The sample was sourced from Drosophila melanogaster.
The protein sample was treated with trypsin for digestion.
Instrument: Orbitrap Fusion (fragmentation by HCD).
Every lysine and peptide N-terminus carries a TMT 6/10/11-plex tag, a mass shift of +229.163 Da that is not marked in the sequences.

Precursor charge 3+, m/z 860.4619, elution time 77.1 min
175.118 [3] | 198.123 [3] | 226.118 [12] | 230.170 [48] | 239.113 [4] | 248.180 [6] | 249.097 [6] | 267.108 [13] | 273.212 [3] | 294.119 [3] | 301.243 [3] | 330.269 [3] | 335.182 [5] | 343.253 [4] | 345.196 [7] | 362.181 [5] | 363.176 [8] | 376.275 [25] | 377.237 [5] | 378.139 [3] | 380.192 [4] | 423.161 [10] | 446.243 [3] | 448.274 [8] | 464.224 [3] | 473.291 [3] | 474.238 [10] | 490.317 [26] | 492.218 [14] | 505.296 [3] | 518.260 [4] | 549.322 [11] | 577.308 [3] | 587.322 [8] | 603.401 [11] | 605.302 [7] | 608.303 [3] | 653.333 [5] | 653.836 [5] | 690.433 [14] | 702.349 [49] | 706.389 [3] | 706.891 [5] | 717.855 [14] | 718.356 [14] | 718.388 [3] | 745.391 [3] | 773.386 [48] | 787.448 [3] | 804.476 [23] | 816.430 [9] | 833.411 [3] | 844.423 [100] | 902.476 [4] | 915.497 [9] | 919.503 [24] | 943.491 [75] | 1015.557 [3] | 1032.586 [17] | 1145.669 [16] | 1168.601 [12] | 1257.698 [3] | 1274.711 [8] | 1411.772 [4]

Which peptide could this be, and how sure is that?
1. DELDAAVPQHELLDNSINK	very high

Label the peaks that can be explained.
ion	m/z
y1	376.275
y2	490.317
y3	603.401
y4	690.433
y5	804.476
y6	919.503
y7	1032.586
y8	1145.669
y9	1274.711
y10	1411.772
y10++	706.389
b1	345.196
b2	474.238
b3	587.322
b4	702.349
b5	773.386
b6	844.423
b7	943.491
b9	1168.601
b10++	653.333
b11++	717.855
y2-NH3	473.291
y5-NH3	787.448
y6-NH3	902.476
y7-NH3	1015.557
a2	446.243
a5	745.391
a6	816.430
a7	915.497
internal PQ-CO	198.123
internal PQ	226.118
internal HE-CO	239.113
internal HE-H2O	249.097
internal HE	267.108
internal HEL-H2O	362.181
internal PQH	363.176
internal HEL	380.192
internal PQHE	492.218
internal PQHEL	605.302
internal PQHELL	718.388
whole tag	230.170
b10++ iso1	653.836
y10++ iso1	706.891
b11++ iso1	718.356

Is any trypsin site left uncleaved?
Zero missed sites.

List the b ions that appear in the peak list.
b1, b2, b3, b4, b5, b6, b7, b9, b10 and b11.